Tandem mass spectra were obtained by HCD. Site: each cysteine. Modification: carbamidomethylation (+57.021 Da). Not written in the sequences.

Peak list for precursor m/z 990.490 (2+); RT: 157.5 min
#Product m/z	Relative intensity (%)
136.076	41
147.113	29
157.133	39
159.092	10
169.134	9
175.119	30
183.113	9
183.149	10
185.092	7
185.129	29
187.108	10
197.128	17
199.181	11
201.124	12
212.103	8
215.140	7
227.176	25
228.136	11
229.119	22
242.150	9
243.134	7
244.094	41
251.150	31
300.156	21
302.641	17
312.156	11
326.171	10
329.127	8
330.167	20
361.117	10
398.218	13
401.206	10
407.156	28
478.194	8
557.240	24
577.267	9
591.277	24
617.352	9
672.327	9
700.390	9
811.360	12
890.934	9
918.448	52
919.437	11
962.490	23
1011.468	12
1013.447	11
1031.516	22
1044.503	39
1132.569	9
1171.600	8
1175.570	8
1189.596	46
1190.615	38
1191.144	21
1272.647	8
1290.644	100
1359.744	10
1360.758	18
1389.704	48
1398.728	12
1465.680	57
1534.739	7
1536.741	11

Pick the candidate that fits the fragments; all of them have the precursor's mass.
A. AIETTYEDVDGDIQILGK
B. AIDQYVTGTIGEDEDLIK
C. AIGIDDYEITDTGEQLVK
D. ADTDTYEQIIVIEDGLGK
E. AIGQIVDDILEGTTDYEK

Answer B: AIDQYVTGTIGEDEDLIK. Matched b and y ions: 2 for A, 11 for B, 3 for C, 1 for D and 3 for E.

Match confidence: near certain, 99%
Labelled peaks: y1 at 147.113; y5 at 617.352; y8 at 918.448; y9 at 1031.516; y10 at 1132.569; y11 at 1189.596; y12 at 1290.644; y13 at 1389.704; b2 at 185.129; b3 at 300.156; b5 at 591.277; y12-H2O at 1272.647; a2 at 157.133; internal TIGE at 401.206; internal DQY at 407.156; immonium Y at 136.076